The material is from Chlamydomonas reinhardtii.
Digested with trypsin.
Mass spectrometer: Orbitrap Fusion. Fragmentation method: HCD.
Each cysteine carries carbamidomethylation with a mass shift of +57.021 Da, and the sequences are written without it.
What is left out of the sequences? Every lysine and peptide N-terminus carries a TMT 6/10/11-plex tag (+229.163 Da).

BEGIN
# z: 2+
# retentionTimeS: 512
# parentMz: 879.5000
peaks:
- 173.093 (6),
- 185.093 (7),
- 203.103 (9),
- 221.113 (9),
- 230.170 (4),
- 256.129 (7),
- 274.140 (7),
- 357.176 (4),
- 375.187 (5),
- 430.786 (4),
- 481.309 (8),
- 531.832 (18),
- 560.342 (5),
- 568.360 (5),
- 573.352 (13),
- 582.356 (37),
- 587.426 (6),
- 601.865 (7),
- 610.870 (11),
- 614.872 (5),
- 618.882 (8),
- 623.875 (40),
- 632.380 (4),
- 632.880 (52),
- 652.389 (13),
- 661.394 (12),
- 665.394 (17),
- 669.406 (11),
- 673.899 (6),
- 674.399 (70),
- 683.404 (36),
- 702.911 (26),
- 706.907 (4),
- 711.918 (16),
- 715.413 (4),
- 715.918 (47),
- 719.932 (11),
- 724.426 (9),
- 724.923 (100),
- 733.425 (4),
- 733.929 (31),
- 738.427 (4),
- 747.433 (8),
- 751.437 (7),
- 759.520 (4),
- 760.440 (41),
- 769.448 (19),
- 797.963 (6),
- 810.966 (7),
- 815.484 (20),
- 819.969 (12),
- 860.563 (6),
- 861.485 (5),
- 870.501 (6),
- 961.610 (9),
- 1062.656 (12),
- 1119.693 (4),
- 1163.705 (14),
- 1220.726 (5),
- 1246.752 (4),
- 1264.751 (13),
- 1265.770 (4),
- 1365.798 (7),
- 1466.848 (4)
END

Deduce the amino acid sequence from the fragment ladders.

Given a precursor m/z of 879.5000 and a charge of 2+, the neutral mass equals 1756.985 Da.

b series from the N-terminal end, starting value H+ (1.007):
b1 587.426: +586.419 = K(+229.16) with the terminal +229.16
b3 759.520: +172.094 = a gap consistent with A + T
b4 860.563: +101.043 = T
b5 961.610: +101.047 = T
b6 1062.656: +101.046 = T
b7 1163.705: +101.049 = T
b8 1264.751: +101.046 = T
b9 1365.798: +101.047 = T
b10 1466.848: +101.050 = T
Between the last b ion and the whole peptide (MH+ - H2O): 273.13 = a gap consistent with C(+57.02) + L/I

Putting the steps together: K(172.094 Da)TTTTTTT(273.13 Da). This is not a full sequence.

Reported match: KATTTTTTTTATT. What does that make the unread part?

172.094: AT, 172.085 by calculation
273.13: ATT, 273.132 by calculation
The peptide's calculated mass is 1756.982 Da.

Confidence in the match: very high
Fragment ions:
y2+	221.113
b1+	587.426
b3+	759.520
b4+	860.563
b5+	961.610
b6+	1062.656
b6++	531.832
b7+	1163.705
b7++	582.356
b8+	1264.751
b8++	632.880
b9+	1365.798
b9++	683.404
b10+	1466.848
b10++	733.929
b11++	769.448
b12++	819.969
y2-H2O+	203.103
y3-H2O+	274.140
y4-H2O+	375.187
b7-H2O++	573.352
b8-H2O+	1246.752
b8-H2O++	623.875
b9-H2O++	674.399
b10-H2O++	724.923
b11-H2O++	760.440
b12-H2O++	810.966
p-H2O++	870.501
int AT	173.093
tag ion	230.170